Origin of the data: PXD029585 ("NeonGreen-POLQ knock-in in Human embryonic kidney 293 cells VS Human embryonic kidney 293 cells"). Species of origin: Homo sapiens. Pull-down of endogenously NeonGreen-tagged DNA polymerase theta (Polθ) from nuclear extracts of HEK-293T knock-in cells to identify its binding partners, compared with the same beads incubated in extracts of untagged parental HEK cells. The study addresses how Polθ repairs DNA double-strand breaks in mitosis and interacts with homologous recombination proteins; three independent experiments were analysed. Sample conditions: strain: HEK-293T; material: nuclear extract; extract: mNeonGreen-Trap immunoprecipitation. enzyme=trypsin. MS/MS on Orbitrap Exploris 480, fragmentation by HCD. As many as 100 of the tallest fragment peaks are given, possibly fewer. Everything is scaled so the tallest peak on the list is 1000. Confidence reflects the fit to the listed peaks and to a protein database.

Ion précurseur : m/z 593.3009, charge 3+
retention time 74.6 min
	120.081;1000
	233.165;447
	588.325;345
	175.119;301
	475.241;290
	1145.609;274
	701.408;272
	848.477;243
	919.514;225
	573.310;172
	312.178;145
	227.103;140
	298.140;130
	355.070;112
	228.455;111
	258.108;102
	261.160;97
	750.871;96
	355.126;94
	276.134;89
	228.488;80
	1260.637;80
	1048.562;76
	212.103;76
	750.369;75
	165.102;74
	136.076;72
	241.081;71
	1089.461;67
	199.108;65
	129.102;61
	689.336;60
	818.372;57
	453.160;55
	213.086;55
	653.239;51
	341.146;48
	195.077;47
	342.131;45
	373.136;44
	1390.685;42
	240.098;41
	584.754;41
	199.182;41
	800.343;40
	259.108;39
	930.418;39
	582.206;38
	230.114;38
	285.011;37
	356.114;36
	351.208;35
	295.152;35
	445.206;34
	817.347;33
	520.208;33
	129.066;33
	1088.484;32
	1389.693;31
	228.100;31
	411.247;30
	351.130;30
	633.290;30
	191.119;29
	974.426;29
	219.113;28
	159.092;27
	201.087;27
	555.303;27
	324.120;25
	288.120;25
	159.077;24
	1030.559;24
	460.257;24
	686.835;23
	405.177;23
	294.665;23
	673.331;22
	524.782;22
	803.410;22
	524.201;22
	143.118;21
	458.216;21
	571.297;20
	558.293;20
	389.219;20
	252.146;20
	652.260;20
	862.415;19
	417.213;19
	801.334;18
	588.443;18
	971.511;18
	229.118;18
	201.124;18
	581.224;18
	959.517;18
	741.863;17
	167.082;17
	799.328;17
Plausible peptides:
1. LFQEDPEAFLLYHR: 99%
Mods: none
Calculated monoisotopic mass: 1776.8835 Da
Mass error: -1.5 ppm
Explained intensity: 73%
Bond coverage: 12 of 13
Measured neutral mass: 1776.881 Da
Peak identities:
Imm-F: 120.081
Imm-Y: 136.076
y1: 175.119
internal AF-CO: 191.119
internal PE-CO: 199.108
internal EA: 201.087
internal DP: 213.086
internal AF: 219.113
internal PE: 227.103
internal QE-CO: 230.114
a2: 233.165
internal QE-H2O: 240.098
internal QE: 258.108
b2: 261.160
internal FQ: 276.134
y4²⁺: 294.665
y2-NH3: 295.152
internal PEA: 298.140
y2: 312.178
internal EDP-H2O: 324.120
internal EDP: 342.131
y5²⁺: 351.208
internal QED-H2O: 355.126
internal QED: 373.136
b3: 389.219
internal FQE: 405.177
internal PEAF: 445.206
y3-NH3: 458.216
y7²⁺: 460.257
y3: 475.241
y8²⁺: 524.782
internal PEAFL: 558.293
y4-NH3: 571.297
y9²⁺: 573.310
y4: 588.325
b5: 633.290
y11-NH3²⁺: 686.835
y5: 701.408
y12-H2O²⁺: 750.369
y12-H2O²⁺ M+1: 750.871
y6: 848.477
y7: 919.514
b8: 930.418
y8: 1048.562
y9: 1145.609
y10: 1260.637